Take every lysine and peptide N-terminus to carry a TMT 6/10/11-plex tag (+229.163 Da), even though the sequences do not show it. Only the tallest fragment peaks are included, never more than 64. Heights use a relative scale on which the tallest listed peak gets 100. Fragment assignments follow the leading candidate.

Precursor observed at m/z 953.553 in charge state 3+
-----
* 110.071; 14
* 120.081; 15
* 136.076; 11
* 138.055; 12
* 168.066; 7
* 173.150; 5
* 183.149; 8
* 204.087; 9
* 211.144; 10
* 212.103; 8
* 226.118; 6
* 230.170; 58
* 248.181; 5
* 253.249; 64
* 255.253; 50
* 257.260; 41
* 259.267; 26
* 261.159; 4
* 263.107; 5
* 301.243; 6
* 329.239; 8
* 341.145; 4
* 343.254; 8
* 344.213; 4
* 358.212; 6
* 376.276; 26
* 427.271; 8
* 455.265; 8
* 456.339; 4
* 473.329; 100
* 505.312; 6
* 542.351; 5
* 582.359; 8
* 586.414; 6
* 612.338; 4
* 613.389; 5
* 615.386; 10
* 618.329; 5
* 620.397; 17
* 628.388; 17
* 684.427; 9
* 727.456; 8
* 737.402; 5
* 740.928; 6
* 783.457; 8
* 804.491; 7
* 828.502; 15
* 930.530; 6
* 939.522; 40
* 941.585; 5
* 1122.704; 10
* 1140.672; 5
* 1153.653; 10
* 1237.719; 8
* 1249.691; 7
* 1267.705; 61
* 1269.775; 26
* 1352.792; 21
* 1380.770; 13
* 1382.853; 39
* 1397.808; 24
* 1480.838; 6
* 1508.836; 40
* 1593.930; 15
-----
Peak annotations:
376.276 → y1+
473.329 → y2+
620.397 → y3+
783.457 → y4+
930.530 → y5+
1140.672 → y7+
1237.719 → y8+
344.213 → b1+
939.522 → b7+
1153.653 → b9+
1267.705 → b10+
1380.770 → b11+
1508.836 → b12+
582.359 → b3-NH3+
1249.691 → b10-H2O+
1352.792 → a11+
1480.838 → a12+
226.118 → internal PGA
341.145 → internal PGAD
358.212 → internal PLF
455.265 → internal PPLF
618.329 → internal PPLFY
120.081 → imm. F
136.076 → imm. Y
230.170 → whole tag
Sequence: NVRPGADLTNLQLPPLFYFPK
Conf.: 0.99
Next best: none in contention
Modifications: only the fixed ones | Explained intensity: 48% | Cleavages seen: 13 of 20 | Protein: Uncharacterized protein (KIW84_040508, A0A9D5AN37) | Position in protein: 112-132 | Observed mass: 2857.637 Da
Another precursor seems to contribute: LLGDVTIANGGVMPNIHNLLLPK (3+), giving b2+ 456.339, y3+ 586.414, b4+ 628.388, b5+ 727.456, b6+ 828.502, b7+ 941.585

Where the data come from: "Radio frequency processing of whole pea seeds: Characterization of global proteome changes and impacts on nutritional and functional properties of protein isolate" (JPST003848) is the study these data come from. Species sampled: Lathyrus oleraceus subsp. oleraceus. Sample details: material: seed protein isolate. The proteins were cleaved with trypsin. Spectrometer: Q Exactive.